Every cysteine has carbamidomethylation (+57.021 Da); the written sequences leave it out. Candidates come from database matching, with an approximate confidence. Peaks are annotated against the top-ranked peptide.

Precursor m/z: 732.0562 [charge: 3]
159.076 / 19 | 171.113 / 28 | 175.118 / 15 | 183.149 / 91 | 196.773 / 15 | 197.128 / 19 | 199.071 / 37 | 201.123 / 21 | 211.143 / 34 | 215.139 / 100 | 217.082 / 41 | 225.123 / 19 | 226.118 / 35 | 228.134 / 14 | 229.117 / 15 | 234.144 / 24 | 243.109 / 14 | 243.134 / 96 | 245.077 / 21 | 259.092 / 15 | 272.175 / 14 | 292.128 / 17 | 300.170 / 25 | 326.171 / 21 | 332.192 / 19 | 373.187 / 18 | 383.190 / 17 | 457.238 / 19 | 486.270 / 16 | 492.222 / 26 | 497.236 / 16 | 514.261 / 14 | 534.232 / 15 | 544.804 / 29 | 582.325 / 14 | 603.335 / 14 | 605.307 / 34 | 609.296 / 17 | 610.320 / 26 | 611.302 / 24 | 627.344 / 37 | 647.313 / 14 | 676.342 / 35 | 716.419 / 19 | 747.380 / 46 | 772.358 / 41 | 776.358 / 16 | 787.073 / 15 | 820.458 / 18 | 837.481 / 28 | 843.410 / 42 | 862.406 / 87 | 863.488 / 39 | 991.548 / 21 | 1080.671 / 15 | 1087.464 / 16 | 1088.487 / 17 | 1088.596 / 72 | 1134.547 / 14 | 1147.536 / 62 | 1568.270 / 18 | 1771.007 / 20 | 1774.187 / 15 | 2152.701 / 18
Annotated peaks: 332.192: y3 +NAK; 492.222: y4 +C; 605.307: y5 +L; 676.342: y6 +A; 747.380: y7 +A; 862.406: y8 +D; 1147.536: y11 +DGI; 171.113: b2 +AV; 514.261: b5 +TQN; 627.344: b6 +L; 837.481: b8 +PL; 201.123: y2-NH3; 383.190: b4-NH3; 497.236: b5-NH3; 610.320: b6-NH3; 820.458: b8-NH3; 486.270: a5; 326.171: int. PLD; 457.238: int. TQNL; 611.302: int. PLDGID
Candidate: AVTQNLPLPLDGIDAALCNAK, almost certain, 99%
Formula: C95H160N26O31S
Precursor error: +0.2 ppm

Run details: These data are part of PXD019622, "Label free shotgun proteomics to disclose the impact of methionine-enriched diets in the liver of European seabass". The sample comes from Dicentrarchus labrax. European seabass juveniles were fed plant-based diets with four dietary methionine levels (0.77%, 1%, 1.36% and 1.66% w/w; 1% is the reference diet) for 85 days in triplicate tanks. Liver proteomes of three fish per tank (nine per diet) were compared by label-free shotgun proteomics to assess the hepatic response to methionine supplementation. Proteins were subjected to digestion with trypsin. Measured on Q Exactive.